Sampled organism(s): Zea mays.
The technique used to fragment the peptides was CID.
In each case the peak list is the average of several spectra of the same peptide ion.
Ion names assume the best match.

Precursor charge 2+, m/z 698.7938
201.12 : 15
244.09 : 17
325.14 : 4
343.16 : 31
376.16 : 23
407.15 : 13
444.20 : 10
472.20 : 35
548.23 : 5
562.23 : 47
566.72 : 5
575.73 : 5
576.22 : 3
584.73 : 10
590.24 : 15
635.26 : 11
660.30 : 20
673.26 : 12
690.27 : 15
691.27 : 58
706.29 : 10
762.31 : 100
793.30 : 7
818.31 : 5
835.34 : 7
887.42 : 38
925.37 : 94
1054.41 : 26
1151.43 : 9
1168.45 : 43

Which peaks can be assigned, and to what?
201.12 = a2 | 244.09 = int. NE | 325.14 = b3-H2O | 343.16 = b3 | 376.16 = y3 | 407.15 = int. NEY | 444.20 = a4 | 472.20 = b4 | 562.23 = y4 | 575.73 = y9-H2O^2 | 576.22 = y9-NH3^2 | 584.73 = y9^2 | 635.26 = b5 | 673.26 = y5-H2O | 690.27 = parent-NH3^2 | 691.27 = y5 | 706.29 = b6 | 762.31 = y6 | 818.31 = b7-NH3 | 835.34 = b7 | 925.37 = y7 | 1054.41 = y8 | 1151.43 = y9-NH3 | 1168.45 = y9

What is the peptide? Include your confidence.
DINEYAEWYGH
Certainty: 0.99

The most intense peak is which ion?
m/z 762.31 is y6: the last 6 residues (AEWYGH), charge 1+.